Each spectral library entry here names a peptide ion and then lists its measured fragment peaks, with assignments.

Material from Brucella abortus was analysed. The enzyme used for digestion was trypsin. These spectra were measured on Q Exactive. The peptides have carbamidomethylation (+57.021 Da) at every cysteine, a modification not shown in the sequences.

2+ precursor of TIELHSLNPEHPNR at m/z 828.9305
136.063 <8%>
187.144 <16%> (a2)
211.414 <22%>
310.177 <9%>
344.180 <7%> (b3)
386.216 <7%> (y3)
523.271 <6%> (y4)
654.289 <32%>
655.290 <72%>
673.301 <7%>
700.335 <8%>
749.369 <16%> (y6)
751.354 <6%>
769.362 <6%>
806.420 <8%>
810.386 <18%>
811.394 <100%>
863.421 <6%> (y7)
976.504 <6%> (y8)
1063.523 <17%> (y9)
1200.588 <6%> (y10)
1442.722 <5%> (y12)
Conf.: confident

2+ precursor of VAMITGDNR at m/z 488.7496
120.081 <54%>
129.103 <54%>
130.086 <8%>
136.075 <6%>
143.118 <37%> (a2)
147.114 <30%>
152.057 <9%>
155.081 <6%>
158.092 <9%> (y1-NH3)
159.091 <7%>
166.061 <22%>
171.113 <50%> (b2)
175.120 <49%> (y1)
185.159 <96%>
201.123 <22%>
204.134 <19%>
213.116 <46%>
215.139 <6%>
216.097 <27%>
217.137 <38%>
218.150 <6%>
229.142 <25%>
234.146 <7%>
245.109 <14%>
246.157 <47%>
257.131 <20%>
258.144 <8%>
259.091 <19%>
260.195 <27%>
272.131 <6%>
277.101 <6%>
289.163 <71%> (y2)
302.154 <7%> (b3)
315.143 <7%>
340.158 <6%>
341.145 <7%>
342.130 <18%>
345.175 <6%>
362.204 <7%>
400.982 <20%>
402.175 <9%>
406.736 <6%>
418.997 <46%>
430.672 <10%>
461.210 <20%> (y4)
466.257 <6%>
471.259 <6%>
519.254 <16%>
548.280 <25%>
562.261 <100%> (y5)
606.801 <7%>
675.348 <58%> (y6)
676.336 <22%>
705.348 <21%>
715.408 <9%>
763.378 <77%>
776.398 <6%>
806.382 <57%> (y7)
812.457 <23%>
847.425 <23%>
862.432 <18%>
877.419 <33%> (y8)
880.407 <20%>
953.389 <8%>
Conf.: confident